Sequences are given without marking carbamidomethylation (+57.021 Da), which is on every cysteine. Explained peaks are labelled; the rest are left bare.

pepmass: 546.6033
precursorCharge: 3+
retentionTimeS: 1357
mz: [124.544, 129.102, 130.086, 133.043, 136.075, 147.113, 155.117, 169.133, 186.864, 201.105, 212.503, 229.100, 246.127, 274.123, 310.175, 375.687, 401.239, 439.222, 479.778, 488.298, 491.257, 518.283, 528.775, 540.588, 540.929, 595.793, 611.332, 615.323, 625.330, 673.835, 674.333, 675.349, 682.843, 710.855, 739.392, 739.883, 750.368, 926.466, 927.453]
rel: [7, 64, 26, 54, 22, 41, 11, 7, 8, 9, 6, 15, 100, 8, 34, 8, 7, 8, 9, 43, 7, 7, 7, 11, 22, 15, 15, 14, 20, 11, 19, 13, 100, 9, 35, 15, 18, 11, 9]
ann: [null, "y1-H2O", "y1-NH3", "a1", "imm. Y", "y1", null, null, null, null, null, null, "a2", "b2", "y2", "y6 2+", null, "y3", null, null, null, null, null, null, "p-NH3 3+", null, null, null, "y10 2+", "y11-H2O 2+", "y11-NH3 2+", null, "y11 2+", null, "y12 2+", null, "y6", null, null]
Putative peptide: CLDNTRKPVDEYK (confident, 99%)
Elemental formula: C69H112N20O24S
Matched intensity: 70%
Protein: Serotransferrin (TF, P02787)
Taxon: Homo sapiens
Termini: one end was not made by the enzyme

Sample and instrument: In terms of species, the sample is from Homo sapiens. Enzyme used for proteolysis: trypsin. MS2 spectra: HCD, acquired on LTQ Orbitrap Elite.